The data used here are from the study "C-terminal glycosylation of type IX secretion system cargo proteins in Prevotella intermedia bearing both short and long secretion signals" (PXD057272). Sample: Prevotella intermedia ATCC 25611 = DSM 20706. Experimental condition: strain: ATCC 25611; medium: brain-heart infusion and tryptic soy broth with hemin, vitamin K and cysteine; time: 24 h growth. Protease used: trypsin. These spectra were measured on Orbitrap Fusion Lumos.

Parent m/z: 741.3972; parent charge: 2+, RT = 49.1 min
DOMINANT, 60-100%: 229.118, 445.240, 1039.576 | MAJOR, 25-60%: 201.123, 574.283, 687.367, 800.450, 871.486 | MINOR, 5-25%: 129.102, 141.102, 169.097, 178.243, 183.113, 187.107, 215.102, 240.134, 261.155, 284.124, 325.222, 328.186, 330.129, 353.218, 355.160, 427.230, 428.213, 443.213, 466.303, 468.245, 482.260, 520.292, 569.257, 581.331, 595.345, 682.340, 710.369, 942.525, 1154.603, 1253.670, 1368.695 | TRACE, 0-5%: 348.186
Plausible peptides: no peptide assigned
Neutral mass: 1480.780 Da